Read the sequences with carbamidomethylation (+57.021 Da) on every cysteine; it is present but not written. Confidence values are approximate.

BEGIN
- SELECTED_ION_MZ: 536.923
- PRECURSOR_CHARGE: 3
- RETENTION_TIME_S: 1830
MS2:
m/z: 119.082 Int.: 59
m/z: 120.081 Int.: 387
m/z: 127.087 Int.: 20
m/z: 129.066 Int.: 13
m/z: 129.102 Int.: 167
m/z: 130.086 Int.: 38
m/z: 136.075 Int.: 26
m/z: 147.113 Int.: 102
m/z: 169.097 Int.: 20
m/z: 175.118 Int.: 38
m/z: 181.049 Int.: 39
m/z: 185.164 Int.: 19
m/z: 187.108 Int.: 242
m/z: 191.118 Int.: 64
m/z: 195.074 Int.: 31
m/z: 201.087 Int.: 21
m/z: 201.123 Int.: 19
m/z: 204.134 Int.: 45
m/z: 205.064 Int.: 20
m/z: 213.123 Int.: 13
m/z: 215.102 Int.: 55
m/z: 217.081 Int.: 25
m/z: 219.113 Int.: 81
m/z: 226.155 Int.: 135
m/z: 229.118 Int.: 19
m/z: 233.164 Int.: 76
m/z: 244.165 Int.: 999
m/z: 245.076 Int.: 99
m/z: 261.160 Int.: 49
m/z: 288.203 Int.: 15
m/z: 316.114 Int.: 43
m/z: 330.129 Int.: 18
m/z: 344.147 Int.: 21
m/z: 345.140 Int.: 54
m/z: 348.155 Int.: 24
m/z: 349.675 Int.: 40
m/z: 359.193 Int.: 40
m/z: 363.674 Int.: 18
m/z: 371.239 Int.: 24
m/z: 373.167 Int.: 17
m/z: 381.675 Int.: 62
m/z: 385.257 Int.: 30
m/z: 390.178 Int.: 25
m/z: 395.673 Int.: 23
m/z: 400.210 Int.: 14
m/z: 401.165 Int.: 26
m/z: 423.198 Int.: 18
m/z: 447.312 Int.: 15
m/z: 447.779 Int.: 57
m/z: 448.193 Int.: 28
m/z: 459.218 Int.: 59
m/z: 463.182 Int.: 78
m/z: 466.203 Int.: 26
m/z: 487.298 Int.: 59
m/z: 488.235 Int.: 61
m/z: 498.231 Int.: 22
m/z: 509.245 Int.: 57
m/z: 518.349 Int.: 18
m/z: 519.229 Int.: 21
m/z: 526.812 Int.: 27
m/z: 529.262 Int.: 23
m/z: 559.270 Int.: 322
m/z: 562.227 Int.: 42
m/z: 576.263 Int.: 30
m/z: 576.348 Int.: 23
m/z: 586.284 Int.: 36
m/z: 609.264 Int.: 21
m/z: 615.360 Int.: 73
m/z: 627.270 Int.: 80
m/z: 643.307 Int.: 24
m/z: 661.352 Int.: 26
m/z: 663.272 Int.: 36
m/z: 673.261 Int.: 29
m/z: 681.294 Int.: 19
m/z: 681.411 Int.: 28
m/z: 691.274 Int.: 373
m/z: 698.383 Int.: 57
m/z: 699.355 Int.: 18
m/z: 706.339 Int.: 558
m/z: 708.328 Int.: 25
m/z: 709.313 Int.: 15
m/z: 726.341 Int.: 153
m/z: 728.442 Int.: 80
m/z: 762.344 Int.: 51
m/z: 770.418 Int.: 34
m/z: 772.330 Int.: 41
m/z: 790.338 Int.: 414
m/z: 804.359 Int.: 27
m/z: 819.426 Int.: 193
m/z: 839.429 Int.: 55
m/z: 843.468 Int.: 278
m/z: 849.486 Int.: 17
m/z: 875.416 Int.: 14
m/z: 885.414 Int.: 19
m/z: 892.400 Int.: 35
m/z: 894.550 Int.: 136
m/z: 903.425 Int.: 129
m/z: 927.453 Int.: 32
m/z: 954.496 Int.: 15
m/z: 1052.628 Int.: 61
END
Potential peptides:
* M(ox)GGKGDEVLFAEDPK - 0.99
Modified residues: oxidation on M1
Matched intensity: 69%
Protein's organism: Sordaria macrospora
Neutral mass: 1607.747 Da
Peaks accounted for:
y1 +K: 147.11
y2 +P: 244.17
y3 +D: 359.19
y4 +E: 488.24
y5 +A: 559.27
y6 +F: 706.34
y7 +L: 819.43
b2 +M(ox)G: 205.06
b4 +GK: 390.18
b6 +GD: 562.23
b7 +E: 691.27
b8 +V: 790.34
b8++: 395.67
b9 +L: 903.43
y1-H2O: 129.10
y1-NH3: 130.09
y2-H2O: 226.16
b5-H2O++: 215.10
b6-CH4SO: 498.23
b7-CH4SO: 627.27
b7-H2O: 673.26
b8-CH4SO: 726.34
b8-H2O: 772.33
b9-CH4SO: 839.43
b9-H2O: 885.41
a7: 663.27
a8: 762.34
FA-CO internal: 191.12
AE internal: 201.09
EV-CO internal: 201.12
DE-CO internal: 217.08
FA internal: 219.11
EV internal: 229.12
LF-CO internal: 233.16
DE internal: 245.08
LF internal: 261.16
AED internal: 316.11
DEV internal: 344.15
FAE internal: 348.16
GDEV internal: 401.17
FAED internal: 463.18
immonium F: 120.08

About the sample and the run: Sample: Sordaria macrospora. The sample: strain: R19027 (wild type); genotype: wild type; genome: PRJNA391581; material: mycelium; time: 7 days; medium: BMM liquid medium; method: trypsin digestion, pH 8. Protein cleavage by trypsin.